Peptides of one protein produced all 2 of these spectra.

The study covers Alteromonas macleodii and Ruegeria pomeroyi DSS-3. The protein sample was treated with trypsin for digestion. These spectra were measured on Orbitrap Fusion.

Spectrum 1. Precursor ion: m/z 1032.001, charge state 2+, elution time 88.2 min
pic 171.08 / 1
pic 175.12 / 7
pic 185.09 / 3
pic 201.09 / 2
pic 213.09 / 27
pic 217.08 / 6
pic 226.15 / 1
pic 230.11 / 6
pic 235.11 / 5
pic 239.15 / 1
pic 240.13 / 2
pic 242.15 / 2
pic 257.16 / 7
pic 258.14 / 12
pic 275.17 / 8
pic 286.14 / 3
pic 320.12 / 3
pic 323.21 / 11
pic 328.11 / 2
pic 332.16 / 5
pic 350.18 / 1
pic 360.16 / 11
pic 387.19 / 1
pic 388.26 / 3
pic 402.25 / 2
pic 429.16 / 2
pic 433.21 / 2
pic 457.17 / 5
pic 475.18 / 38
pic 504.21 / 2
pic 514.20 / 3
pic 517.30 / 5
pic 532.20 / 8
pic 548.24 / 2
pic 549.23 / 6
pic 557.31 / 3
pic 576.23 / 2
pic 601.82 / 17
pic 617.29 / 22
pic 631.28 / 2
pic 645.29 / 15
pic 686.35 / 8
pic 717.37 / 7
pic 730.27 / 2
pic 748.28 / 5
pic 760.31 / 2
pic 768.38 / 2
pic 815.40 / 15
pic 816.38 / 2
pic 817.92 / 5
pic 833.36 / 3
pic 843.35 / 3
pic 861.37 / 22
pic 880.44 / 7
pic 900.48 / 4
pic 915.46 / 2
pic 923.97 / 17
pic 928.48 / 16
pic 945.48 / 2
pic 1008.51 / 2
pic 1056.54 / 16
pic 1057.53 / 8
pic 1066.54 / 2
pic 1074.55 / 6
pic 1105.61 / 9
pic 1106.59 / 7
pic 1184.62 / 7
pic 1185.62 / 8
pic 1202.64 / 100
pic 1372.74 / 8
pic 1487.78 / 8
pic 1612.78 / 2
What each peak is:
m/z 185.09: int(DP-CO)
m/z 201.09: int(AE)
m/z 213.09: int(DP)
m/z 217.08: b2
m/z 226.15: int(PK)
m/z 235.11: int(YA)
m/z 242.15: int(LQ)
m/z 257.16: y2-H2O
m/z 258.14: y2-NH3
m/z 275.17: y2
m/z 286.14: a3
m/z 320.12: int(FDG)
m/z 323.21: int(PPK)
m/z 328.11: int(DPD)
m/z 360.16: int(PDF)
m/z 388.26: y3
m/z 429.16: b4
m/z 433.21: int(FDGL)
m/z 475.18: int(DPDF)
m/z 517.30: y4
m/z 532.20: int(PDFDG)
m/z 548.24: a5
m/z 557.31: int(PPKYA)
m/z 576.23: b5
m/z 601.82: y10^2
m/z 645.29: int(PDFDGL)
m/z 686.35: int(PPKYAE)
m/z 717.37: y6
m/z 730.27: b7-H2O
m/z 748.28: b7
m/z 817.92: y14^2
m/z 833.36: a8
m/z 843.35: b8-H2O
m/z 861.37: b8
m/z 880.44: y7
m/z 915.46: y16-NH3^2
m/z 923.97: y16^2
m/z 1184.62: y10-H2O
m/z 1185.62: y10-NH3
m/z 1202.64: y10
m/z 1372.74: y12
m/z 1487.78: y13
Suggested sequence: TDPDFDGLPPKYAEELQK
Match confidence: confident, 99%

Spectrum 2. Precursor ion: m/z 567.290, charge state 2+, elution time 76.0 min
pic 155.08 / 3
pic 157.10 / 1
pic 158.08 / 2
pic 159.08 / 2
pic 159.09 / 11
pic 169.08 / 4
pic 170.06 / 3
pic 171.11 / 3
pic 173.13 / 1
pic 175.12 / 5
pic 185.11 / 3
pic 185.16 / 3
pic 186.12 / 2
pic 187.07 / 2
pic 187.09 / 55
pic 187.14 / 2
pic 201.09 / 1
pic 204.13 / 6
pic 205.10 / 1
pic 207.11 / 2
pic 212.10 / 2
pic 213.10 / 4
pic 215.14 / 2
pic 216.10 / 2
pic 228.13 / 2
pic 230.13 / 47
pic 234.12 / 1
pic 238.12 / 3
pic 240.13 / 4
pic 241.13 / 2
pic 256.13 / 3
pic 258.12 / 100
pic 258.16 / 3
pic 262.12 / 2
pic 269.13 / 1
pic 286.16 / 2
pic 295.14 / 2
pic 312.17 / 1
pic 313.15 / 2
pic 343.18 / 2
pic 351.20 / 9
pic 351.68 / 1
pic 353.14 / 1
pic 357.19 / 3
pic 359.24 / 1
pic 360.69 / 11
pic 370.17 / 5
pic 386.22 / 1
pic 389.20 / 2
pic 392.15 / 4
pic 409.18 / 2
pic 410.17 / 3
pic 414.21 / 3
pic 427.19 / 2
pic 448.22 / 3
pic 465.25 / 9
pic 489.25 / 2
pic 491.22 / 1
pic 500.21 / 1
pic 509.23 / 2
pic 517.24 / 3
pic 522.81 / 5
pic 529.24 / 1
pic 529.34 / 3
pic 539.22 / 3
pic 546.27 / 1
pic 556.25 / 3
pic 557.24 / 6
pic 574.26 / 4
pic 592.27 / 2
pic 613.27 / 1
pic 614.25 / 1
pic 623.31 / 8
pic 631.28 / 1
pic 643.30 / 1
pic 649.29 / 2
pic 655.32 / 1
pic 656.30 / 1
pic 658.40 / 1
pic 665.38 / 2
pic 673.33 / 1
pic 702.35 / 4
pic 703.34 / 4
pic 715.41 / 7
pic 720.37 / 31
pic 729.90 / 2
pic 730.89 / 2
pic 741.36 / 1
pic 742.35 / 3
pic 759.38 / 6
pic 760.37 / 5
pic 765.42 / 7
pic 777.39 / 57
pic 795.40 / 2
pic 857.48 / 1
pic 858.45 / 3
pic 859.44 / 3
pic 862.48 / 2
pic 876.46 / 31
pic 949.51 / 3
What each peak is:
m/z 155.08: int(GP)
m/z 157.10: int(VG)
m/z 159.08: int(GT)
m/z 159.09: imm(W)
m/z 186.12: y2-H2O
m/z 204.13: y2
m/z 205.10: int(FG)
m/z 212.10: int(GPG)
m/z 216.10: int(TN)
m/z 230.13: a2
m/z 234.12: int(NF-CO)
m/z 238.12: int(PGT-H2O)
m/z 256.13: int(PGT)
m/z 258.12: b2
m/z 262.12: int(NF)
m/z 286.16: int(WV)
m/z 313.15: int(GPGT)
m/z 343.18: int(WVG)
m/z 351.20: y3
m/z 351.68: y7-H2O^2
m/z 357.19: b3
m/z 360.69: y7^2
m/z 370.17: int(PGTN)
m/z 386.22: a4
m/z 389.20: y8^2
m/z 414.21: b4
m/z 448.22: y4-NH3
m/z 465.25: y4
m/z 517.24: int(PGTNF)
m/z 574.26: int(PGTNFG)
m/z 623.31: y6
m/z 702.35: y7-H2O
m/z 703.34: y7-NH3
m/z 720.37: y7
m/z 759.38: y8-H2O
m/z 760.37: y8-NH3
m/z 777.39: y8
m/z 858.45: y9-H2O
m/z 859.44: y9-NH3
m/z 876.46: y9
Suggested sequence: AWVGPGTNFGK
Match confidence: confident, 99%

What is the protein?
Oxidoreductase, FAD-binding protein (SPOA0208, Q5LL21, Ruegeria pomeroyi).

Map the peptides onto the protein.
TDPDFDGLPPKYAEELQK (24-41), AWVGPGTNFGK (133-143).

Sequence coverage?
29/528 residues (5%).